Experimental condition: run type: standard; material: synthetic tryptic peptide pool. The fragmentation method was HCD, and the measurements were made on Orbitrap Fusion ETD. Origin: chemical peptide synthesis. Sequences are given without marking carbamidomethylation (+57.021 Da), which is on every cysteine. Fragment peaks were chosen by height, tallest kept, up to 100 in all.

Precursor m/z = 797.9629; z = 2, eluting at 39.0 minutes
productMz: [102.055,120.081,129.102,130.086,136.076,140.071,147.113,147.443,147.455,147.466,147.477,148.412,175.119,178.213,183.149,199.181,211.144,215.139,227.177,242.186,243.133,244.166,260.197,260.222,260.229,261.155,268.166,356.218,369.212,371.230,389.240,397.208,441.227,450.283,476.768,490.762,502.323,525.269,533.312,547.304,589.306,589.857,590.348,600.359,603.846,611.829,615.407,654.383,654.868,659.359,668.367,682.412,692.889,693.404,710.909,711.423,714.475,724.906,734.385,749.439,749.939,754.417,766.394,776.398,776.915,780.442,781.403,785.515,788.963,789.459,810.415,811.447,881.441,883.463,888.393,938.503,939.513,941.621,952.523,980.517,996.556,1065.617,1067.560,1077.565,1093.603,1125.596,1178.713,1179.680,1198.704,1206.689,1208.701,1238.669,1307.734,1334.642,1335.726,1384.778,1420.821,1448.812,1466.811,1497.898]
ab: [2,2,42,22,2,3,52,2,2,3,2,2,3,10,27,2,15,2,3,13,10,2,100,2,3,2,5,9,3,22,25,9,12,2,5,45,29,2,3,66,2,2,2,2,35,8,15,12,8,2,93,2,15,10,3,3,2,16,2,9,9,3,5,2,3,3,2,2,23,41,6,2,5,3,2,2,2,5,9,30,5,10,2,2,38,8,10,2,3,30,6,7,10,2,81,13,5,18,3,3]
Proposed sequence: PLGEQERAVILELK
Probability: 0.99
Other contenders: none close
Elemental formula: C71H123N19O22; Theoretical neutral mass: 1593.9090 Da; Share of listed intensity explained: 85%; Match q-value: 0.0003; Precursor neutral mass: 1593.911 Da
Peak assignments: 102.055 immonium E, 129.102 y1-H2O, 130.086 y1-NH3, 147.113 y1, 183.149 a2, 199.181 internal IL-CO, 211.144 b2, 215.139 internal LE-CO, 227.177 internal IL, 242.186 y2-H2O, 243.133 internal LE, 260.197 y2, 268.166 b3, 356.218 internal ILE, 369.212 a4, 371.230 y3-H2O, 389.240 y3, 397.208 b4, 441.227 b8++, 490.762 b9++, 502.323 y4, 525.269 b5, 547.304 b10++, 603.846 b11++, 615.407 y5, 659.359 b12-H2O++, 668.367 b12++, 692.889 y12++, 714.475 y6, 724.906 b13++, 749.439 y13++, 749.939 y13++ isotope, 785.515 y7, 788.963 precursor-H2O++, 789.459 precursor-NH3++, 810.415 b7, 881.441 b8, 941.621 y8, 952.523 a9, 980.517 b9, 1065.617 a10, 1093.603 b10, 1198.704 y10, 1206.689 b11, 1307.734 a12, 1335.726 b12, 1384.778 y12, 1420.821 a13, 1448.812 b13